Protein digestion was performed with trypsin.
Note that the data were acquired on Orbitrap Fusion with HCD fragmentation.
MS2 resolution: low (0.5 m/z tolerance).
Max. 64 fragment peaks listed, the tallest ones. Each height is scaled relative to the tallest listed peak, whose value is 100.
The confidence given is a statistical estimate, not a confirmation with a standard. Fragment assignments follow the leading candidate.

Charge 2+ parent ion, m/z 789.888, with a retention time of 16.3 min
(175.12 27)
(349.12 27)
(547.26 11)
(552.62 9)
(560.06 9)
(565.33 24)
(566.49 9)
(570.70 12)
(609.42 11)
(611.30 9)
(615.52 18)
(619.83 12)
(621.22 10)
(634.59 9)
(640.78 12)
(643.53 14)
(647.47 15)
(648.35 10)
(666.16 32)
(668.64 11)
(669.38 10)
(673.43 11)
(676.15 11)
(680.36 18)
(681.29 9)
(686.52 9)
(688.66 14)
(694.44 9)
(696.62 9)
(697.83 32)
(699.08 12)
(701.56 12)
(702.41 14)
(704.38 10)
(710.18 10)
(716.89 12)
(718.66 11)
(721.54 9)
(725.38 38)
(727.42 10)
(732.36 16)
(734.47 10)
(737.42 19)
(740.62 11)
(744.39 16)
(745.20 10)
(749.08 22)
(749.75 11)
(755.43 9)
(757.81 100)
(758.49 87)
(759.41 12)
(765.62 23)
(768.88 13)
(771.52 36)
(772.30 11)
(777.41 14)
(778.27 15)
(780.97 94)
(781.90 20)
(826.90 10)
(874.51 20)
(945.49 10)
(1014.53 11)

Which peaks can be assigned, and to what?
y1 +R = 175.12 | y4 +KYV = 565.33 | y5 +D = 680.36 | y6 +G = 737.42 | y7 +H = 874.51 | y11²⁺ = 647.47 | y12²⁺ +T = 697.83 | b10 = 1014.53 | parent-H2O²⁺ = 780.97 | y4 M+1 = 566.49 | y5 M+1 = 681.29

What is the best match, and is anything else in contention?
ALTGSQM[Oxidation]HGDKYVR
ID confidence: very high, 99%